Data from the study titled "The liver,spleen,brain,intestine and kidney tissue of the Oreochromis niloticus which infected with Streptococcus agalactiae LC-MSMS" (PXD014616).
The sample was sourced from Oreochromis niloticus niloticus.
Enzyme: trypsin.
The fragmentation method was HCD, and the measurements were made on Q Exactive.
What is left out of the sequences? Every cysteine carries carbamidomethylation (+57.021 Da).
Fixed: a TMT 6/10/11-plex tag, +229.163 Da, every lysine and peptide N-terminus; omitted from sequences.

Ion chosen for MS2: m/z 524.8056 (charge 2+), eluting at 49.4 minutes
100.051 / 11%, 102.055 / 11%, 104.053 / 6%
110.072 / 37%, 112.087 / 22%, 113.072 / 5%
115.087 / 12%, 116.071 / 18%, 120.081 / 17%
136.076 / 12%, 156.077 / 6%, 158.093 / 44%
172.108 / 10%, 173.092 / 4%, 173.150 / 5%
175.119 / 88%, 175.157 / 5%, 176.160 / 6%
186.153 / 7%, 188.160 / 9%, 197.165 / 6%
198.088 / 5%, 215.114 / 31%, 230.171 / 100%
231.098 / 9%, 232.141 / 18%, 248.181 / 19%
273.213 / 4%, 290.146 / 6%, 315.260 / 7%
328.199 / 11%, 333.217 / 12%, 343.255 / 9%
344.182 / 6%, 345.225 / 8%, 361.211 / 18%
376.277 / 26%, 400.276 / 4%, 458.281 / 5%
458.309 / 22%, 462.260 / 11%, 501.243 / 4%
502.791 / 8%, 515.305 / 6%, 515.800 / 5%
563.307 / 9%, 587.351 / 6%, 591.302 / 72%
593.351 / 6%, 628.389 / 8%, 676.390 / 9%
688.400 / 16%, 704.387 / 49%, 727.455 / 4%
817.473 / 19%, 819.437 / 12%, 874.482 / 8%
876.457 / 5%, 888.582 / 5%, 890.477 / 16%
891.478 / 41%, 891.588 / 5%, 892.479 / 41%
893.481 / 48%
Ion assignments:
175.119 → y1 +R
232.141 → y2 +G
345.225 → y3 +L
458.309 → y4 +I
587.351 → y5 +E
688.400 → y6 +T
361.211 → b1 +M
462.260 → b2 +T
591.302 → b3 +E
704.387 → b4 +I
817.473 → b5 +L
158.093 → y1-NH3
215.114 → y2-NH3
328.199 → y3-NH3
333.217 → a1
563.307 → a3
676.390 → a4
515.800 → parent-H2O++
231.098 → TE internal
344.182 → TEI internal
102.055 → imm E
104.053 → imm M
112.087 → imm R-NH3
230.171 → tag ion
Peptide call: MTEILGR (99%)
Modified residues: only the fixed ones | Calculated monoisotopic mass: 1047.5950 Da | Share of listed intensity explained: 56% | Bond coverage: 6 of 6 | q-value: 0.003 | From protein: Cleavage and polyadenylation specificity factor subunit 5 (NUDT21, I3JED5) | Measured neutral mass: 1047.597 Da | Cleavage: one end was not made by the enzyme | Order not fixed by the main ion series: none